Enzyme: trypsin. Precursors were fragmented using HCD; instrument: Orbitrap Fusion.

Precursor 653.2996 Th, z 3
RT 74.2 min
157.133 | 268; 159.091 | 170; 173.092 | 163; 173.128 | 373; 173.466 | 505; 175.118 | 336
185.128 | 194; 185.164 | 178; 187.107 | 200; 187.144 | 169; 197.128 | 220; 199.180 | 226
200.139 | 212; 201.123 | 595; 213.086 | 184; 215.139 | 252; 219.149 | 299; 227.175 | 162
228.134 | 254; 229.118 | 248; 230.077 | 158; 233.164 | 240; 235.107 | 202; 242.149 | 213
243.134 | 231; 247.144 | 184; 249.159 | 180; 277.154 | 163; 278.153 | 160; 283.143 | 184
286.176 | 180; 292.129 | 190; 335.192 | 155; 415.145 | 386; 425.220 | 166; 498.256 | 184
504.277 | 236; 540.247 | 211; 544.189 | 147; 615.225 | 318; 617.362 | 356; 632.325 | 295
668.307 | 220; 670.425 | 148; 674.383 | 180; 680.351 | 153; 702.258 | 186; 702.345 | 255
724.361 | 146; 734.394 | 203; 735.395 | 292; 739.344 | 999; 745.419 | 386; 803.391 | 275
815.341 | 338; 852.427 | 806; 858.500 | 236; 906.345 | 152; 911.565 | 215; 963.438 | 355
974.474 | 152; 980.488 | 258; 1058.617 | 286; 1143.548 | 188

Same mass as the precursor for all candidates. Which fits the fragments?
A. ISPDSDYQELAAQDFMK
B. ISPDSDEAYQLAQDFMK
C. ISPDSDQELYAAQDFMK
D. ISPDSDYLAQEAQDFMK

(B)
Per candidate, the matched b and y ions number 6 for A, 10 for B, 6 for C and 6 for D.

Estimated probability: 0.99
What each peak is: y2+ at 278.153 | y3+ at 425.220 | y4+ at 540.247 | y5+ at 668.307 | y6+ at 739.344 | y7+ at 852.427 | y8+ at 980.488 | y9+ at 1143.548 | b2+ at 201.123 | b8+ at 815.341 | a2+ at 173.128 | internal-PDSD at 415.145 | internal-PDSDE at 544.189 | internal-PDSDEA at 615.225